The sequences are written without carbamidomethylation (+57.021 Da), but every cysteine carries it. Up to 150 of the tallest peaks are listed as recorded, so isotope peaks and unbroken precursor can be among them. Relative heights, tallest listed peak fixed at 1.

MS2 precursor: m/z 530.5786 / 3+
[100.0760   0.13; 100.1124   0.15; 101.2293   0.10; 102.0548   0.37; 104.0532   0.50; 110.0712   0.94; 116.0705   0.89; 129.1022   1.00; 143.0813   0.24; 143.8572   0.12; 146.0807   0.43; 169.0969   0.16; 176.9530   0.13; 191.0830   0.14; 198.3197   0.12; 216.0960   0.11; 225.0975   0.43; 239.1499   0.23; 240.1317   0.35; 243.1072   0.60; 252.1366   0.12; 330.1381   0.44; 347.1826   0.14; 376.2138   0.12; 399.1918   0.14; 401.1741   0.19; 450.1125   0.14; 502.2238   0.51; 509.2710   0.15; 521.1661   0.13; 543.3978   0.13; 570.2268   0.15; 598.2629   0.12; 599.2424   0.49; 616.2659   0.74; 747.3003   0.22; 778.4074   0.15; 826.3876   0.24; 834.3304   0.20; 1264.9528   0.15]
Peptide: QKPATETSMNTASHS
Match probability: 0.99
Modifications: none | Molecular formula: C63H104N20O26S | Calculated mass: 1588.7151 Da | Precursor mass error: -0.7 ppm | Residues whose order the peaks leave open: Q1-T7, H14-S15
Peak annotations:
immonium E	102.0548
immonium M	104.0532
immonium H	110.0712
b3-NH3++	169.0969
NT internal	216.0960
y2-H2O	225.0975
b2-H2O	239.1499
b2-NH3	240.1317
y2	243.1072
y3	330.1381
y4	401.1741
y5	502.2238
b5-NH3	509.2710
y6-H2O	598.2629
y6-NH3	599.2424
y6	616.2659
y7	747.3003
b8-NH3	826.3876
y8	834.3304

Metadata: Sample from Homo sapiens. Recorded for this sample: material: cultured cells; method: SILAC triplex (light, medium, heavy), Q Exactive HCD DDA; mixed cell types: embryonic stem cells, embryonic stem cell-derived MSC, bone marrow-derived MSC; extract: cytosolic protein fraction; fraction: 8. Fragmentation was done with HCD.